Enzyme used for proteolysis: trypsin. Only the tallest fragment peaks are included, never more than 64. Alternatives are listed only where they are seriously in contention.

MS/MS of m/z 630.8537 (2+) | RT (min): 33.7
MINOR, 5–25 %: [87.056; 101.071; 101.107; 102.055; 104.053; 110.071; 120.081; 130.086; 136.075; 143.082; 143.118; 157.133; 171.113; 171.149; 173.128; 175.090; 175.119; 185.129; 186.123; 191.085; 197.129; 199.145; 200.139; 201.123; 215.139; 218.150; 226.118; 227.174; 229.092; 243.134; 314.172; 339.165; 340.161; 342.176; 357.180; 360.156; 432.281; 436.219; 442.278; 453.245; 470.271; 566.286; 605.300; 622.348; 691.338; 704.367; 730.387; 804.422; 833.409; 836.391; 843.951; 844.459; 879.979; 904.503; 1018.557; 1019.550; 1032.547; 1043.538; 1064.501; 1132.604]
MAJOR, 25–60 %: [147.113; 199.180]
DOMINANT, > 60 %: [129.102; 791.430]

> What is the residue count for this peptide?
The peptide is 11 residues long.

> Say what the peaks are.
87.056 N immonium; 101.107 a1; 120.081 F immonium; 129.102 y1-H2O; 130.086 y1-NH3; 147.113 y1; 200.139 y2-H2O; 201.123 y2-NH3; 218.150 y2; 226.118 b2-NH3; 340.161 b3-NH3; 342.176 int(NNI); 360.156 int(PFD); 432.281 y4; 442.278 a4; 453.245 b4-NH3; 470.271 b4; 791.430 y7; 1018.557 y9; 1132.604 y10

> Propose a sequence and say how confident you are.
KNNIPFDTLAK
Match confidence: 99%

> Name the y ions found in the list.
y1, y2, y4, y7, y9 and y10.

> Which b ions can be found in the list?
b4.